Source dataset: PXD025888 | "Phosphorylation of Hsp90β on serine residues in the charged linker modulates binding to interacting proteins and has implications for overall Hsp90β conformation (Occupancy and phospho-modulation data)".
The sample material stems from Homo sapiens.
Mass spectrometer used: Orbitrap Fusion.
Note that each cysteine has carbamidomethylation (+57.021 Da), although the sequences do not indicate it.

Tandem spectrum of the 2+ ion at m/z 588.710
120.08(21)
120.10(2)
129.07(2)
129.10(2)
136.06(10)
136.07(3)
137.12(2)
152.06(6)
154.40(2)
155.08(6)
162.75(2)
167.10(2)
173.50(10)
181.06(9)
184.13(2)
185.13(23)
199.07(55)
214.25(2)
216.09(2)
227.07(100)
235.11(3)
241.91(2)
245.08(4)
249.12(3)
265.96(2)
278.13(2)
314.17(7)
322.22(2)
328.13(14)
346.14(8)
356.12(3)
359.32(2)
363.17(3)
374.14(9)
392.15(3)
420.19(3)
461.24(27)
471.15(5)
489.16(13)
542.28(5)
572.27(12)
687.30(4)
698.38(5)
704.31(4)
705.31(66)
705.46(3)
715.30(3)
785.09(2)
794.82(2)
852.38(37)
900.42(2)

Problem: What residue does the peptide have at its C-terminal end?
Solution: Arginine, written R.

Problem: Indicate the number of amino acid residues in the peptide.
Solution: Residues: 8.

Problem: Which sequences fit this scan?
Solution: (+42.01)-S(+79.97)DFDEFER(+10.01) [high]

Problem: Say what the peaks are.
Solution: imm F (120.08), y1 (185.13), b2-H3PO4 (227.07), int. DE (245.08), y2 (314.17), b3-H3PO4 (374.14), int. FDE (392.15), y3 (461.24), b4-H3PO4 (489.16), y4-H2O (572.27), y5-H2O (687.30), y5 (705.31), y6 (852.38)

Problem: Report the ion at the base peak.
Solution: m/z 227.07 is b2-H3PO4: the first 2 residues (SD), charge 1+ after loss of phosphoric acid.

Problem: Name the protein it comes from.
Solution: Splicing factor U2AF 65 kDa subunit (U2AF2, P26368), residues 2 to 9.

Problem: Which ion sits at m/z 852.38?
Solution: The peak at m/z 852.38 is the ion y6, which here means the last 6 residues (FDEFER), charge 1+.

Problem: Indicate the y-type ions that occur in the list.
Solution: y1, y2, y3, y5 and y6.